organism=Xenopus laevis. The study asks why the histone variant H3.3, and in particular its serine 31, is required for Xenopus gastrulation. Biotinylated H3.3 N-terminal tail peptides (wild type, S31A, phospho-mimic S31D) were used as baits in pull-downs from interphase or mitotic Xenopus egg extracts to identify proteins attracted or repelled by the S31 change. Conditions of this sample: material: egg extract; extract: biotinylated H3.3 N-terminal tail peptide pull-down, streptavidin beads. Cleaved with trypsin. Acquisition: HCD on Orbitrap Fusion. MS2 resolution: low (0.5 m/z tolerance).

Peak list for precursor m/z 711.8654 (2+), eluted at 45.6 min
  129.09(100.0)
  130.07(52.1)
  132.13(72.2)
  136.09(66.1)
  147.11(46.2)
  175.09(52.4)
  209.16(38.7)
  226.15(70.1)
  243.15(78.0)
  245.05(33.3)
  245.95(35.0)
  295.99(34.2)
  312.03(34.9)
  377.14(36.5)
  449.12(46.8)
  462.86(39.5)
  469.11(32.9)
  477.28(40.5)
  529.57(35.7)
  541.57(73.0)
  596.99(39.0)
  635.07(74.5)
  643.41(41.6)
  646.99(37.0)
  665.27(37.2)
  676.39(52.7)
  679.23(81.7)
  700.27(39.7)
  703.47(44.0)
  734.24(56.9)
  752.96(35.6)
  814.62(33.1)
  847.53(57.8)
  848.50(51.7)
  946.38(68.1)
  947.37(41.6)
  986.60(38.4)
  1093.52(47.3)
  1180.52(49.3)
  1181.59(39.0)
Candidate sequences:
  NQSFVLVGETGSGK: 99%
PTMs: none
Elemental formula: C61H99N17O22
Calculated mass: 1421.7151 Da
Precursor mass error: +0.8 ppm
Residues whose order the peaks leave open: N1-Q2, G8-E9, T10-G13
Ion assignments: 147.11 is y1; 449.12 is y5; 635.07 is y7; 734.24 is y8; 847.53 is y9; 946.38 is y10; 1093.52 is y11; 1180.52 is y12; 243.15 is b2; 477.28 is b4; 129.09 is y1-H2O; 312.03 is b3-H2O; 947.37 is y10 isotope; 1181.59 is y12 isotope